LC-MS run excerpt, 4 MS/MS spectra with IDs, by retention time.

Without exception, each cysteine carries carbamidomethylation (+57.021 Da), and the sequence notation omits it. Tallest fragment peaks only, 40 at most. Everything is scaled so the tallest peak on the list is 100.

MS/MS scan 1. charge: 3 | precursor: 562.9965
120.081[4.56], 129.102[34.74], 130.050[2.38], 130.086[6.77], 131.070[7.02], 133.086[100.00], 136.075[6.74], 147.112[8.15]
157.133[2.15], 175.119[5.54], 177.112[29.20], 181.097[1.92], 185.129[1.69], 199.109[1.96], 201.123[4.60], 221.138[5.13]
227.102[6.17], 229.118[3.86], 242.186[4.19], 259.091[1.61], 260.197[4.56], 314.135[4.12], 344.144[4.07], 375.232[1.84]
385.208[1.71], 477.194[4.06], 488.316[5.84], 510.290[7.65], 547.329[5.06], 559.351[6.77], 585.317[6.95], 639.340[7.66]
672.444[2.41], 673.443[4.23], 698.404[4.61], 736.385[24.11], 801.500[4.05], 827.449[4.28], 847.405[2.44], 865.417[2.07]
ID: SKLTENTLQLAIISR, 0.90
Molecular formula: C73H131N21O24; Share of listed intensity explained: 7%
Fragment matches:
120.081[4.56] <?>, 129.102[34.74] <?>, 130.050[2.38] <?>, 130.086[6.77] <?>, 131.070[7.02] <?>, 133.086[100.00] <?>, 136.075[6.74] <?>, 147.112[8.15] <?>
157.133[2.15] <?>, 175.119[5.54] <y1>, 177.112[29.20] <?>, 181.097[1.92] <?>, 185.129[1.69] <?>, 199.109[1.96] <b2-NH3>, 201.123[4.60] <?>, 221.138[5.13] <?>
227.102[6.17] <?>, 229.118[3.86] <?>, 242.186[4.19] <?>, 259.091[1.61] <?>, 260.197[4.56] <?>, 314.135[4.12] <?>, 344.144[4.07] <?>, 375.232[1.84] <y3>
385.208[1.71] <?>, 477.194[4.06] <?>, 488.316[5.84] <y4>, 510.290[7.65] <?>, 547.329[5.06] <?>, 559.351[6.77] <y5>, 585.317[6.95] <?>, 639.340[7.66] <?>
672.444[2.41] <y6>, 673.443[4.23] <?>, 698.404[4.61] <?>, 736.385[24.11] <?>, 801.500[4.05] <?>, 827.449[4.28] <?>, 847.405[2.44] <?>, 865.417[2.07] <?>

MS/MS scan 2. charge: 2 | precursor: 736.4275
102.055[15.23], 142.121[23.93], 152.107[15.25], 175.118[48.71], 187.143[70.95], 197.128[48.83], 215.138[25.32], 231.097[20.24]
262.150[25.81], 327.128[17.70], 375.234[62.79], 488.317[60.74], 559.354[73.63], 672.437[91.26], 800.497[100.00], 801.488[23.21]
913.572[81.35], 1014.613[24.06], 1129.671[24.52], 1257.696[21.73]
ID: LTENTLQLAIISR, 0.99
Molecular formula: C64H114N18O21; Share of listed intensity explained: 83%
Fragment matches:
102.055[15.23] <E immonium>, 142.121[23.93] <?>, 152.107[15.25] <?>, 175.118[48.71] <y1>, 187.143[70.95] <a2>, 197.128[48.83] <b2-H2O>, 215.138[25.32] <b2>, 231.097[20.24] <internal TE>
262.150[25.81] <y2>, 327.128[17.70] <?>, 375.234[62.79] <y3>, 488.317[60.74] <y4>, 559.354[73.63] <y5>, 672.437[91.26] <y6>, 800.497[100.00] <y7>, 801.488[23.21] <?>
913.572[81.35] <y8>, 1014.613[24.06] <?>, 1129.671[24.52] <?>, 1257.696[21.73] <?>

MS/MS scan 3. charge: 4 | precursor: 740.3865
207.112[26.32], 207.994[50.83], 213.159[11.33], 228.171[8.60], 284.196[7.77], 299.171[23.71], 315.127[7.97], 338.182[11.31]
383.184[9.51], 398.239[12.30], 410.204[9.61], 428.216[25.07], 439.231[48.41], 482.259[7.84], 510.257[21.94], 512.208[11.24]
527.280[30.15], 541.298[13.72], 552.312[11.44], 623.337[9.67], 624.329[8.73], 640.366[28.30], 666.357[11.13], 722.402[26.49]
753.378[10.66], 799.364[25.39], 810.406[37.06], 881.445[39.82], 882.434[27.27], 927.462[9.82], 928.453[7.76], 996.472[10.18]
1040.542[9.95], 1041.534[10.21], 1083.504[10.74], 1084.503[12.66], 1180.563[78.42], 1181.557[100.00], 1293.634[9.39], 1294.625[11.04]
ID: VLENALVPPMGESTVKLPSDAGSNITYR, 0.99
Molecular formula: C129H212N34O43S; Share of listed intensity explained: 72%
Fragment matches:
207.112[26.32] <?>, 207.994[50.83] <?>, 213.159[11.33] <b2>, 228.171[8.60] <internal VK>, 284.196[7.77] <internal ALV>, 299.171[23.71] <internal NAL>, 315.127[7.97] <internal ENA>, 338.182[11.31] <y2>
383.184[9.51] <?>, 398.239[12.30] <internal NALV>, 410.204[9.61] <?>, 428.216[25.07] <internal LENA>, 439.231[48.41] <y3>, 482.259[7.84] <?>, 510.257[21.94] <b5-NH3>, 512.208[11.24] <?>
527.280[30.15] <b5>, 541.298[13.72] <?>, 552.312[11.44] <y4>, 623.337[9.67] <b6-NH3>, 624.329[8.73] <?>, 640.366[28.30] <b6>, 666.357[11.13] <y5>, 722.402[26.49] <b7-NH3>
753.378[10.66] <y6>, 799.364[25.39] <?>, 810.406[37.06] <y7>, 881.445[39.82] <y8>, 882.434[27.27] <?>, 927.462[9.82] <?>, 928.453[7.76] <?>, 996.472[10.18] <y9>
1040.542[9.95] <?>, 1041.534[10.21] <?>, 1083.504[10.74] <y10>, 1084.503[12.66] <y10 isotope>, 1180.563[78.42] <y11>, 1181.557[100.00] <y11 isotope>, 1293.634[9.39] <y12>, 1294.625[11.04] <?>

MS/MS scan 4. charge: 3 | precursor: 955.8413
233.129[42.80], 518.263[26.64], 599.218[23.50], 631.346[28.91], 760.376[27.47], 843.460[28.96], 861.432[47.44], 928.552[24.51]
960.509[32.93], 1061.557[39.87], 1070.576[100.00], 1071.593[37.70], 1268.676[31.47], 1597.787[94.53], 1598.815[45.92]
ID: RSANSLTLINPTPYYLTVTELNAGTR, 0.90
Molecular formula: C126H205N35O41; Share of listed intensity explained: 72%
Fragment matches:
233.129[42.80] <?>, 518.263[26.64] <y5>, 599.218[23.50] <?>, 631.346[28.91] <y6>, 760.376[27.47] <y7>, 843.460[28.96] <b8>, 861.432[47.44] <y8>, 928.552[24.51] <?>
960.509[32.93] <y9>, 1061.557[39.87] <y10>, 1070.576[100.00] <b10>, 1071.593[37.70] <?>, 1268.676[31.47] <b12>, 1597.787[94.53] <y14>, 1598.815[45.92] <?>

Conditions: Cleavage enzyme: trypsin. Instrument | Q Exactive.